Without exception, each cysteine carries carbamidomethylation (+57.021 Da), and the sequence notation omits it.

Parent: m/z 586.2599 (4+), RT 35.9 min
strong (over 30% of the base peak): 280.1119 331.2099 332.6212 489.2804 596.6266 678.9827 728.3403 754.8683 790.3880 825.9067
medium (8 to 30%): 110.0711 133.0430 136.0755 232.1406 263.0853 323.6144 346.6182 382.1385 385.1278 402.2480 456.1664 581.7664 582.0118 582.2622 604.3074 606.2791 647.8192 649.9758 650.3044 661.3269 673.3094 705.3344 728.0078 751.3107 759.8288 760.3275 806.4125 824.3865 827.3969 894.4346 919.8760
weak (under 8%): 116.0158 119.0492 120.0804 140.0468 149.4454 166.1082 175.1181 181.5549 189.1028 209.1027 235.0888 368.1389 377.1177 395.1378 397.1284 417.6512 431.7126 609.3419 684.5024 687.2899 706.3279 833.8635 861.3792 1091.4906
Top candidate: CFSCHAAVDRWQYGDSAVGR
Estimated confidence: 0.99
Modifications: only the fixed ones; Theoretical neutral mass: 2341.0117 Da; Mass error: -0.5 ppm; Intensity explained: 83%; Source protein: E3 ubiquitin-protein ligase XIAP (XIAP, P98170); Species: Homo sapiens; Measured neutral mass: 2341.010 Da; Order taken from the database: R10-Q12
Marked peaks: y1 175.1181, y2 232.1406, y3 331.2099, y3 2+ 166.1082, y4 402.2480, y5 489.2804, y6 604.3074, y7 661.3269, y8 824.3865, y11 2+ 647.8192, y12 2+ 705.3344, y13 2+ 754.8683, y14 2+ 790.3880, y15 2+ 825.9067, y16 2+ 894.4346, y16 3+ 596.6266, y17 3+ 649.9758, y18 3+ 678.9827, y19 2+ 1091.4906, y19 3+ 728.0078, b3 395.1378, b5 2+ 346.6182, b6 2+ 382.1385, b7 2+ 417.6512, b12 2+ 759.8288, b11-NH3 2+ 687.2899, b12-NH3 2+ 751.3107, a1 133.0430, a2 280.1119, precursor-H2O 4+ 581.7664, precursor-NH3 4+ 582.0118, internal HA 209.1027, internal SCH 385.1278, internal SCHA 456.1664, H immonium 110.0711, F immonium 120.0804, Y immonium 136.0755, precursor-NH3 4+ M+1 582.2622, y17 3+ M+1 650.3044, y19 3+ M+1 728.3403, b12 2+ M+1 760.3275

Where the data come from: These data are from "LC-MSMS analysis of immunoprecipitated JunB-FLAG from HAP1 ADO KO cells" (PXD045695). Species: Homo sapiens. The study asks whether N-terminal cysteine proteins are acetylated by NatA or oxidised by the oxygen-sensing enzyme ADO. Here, FLAG-tagged JunB was immunoprecipitated from ADO knockout HAP1 cells treated with control siRNA or siRNA against NAA10 or NAA20, with two biological replicates each. The JunB N-terminal acetylation status was then determined by LC-MS/MS. Experimental condition: strain: HAP1; material: cells; genotype: ADO knockout, transfected with JUNB-FLAG plasmid; health: chronic myelogenous leukemia derived cell line; treatment: non-targeting control siRNA; dose: 25 nM siRNA; medium: IMDM; extract: JUNB-FLAG immunoprecipitation (Flag-Trap), Arg-C digest. Mass spectrometer Orbitrap Eclipse, fragmentation HCD.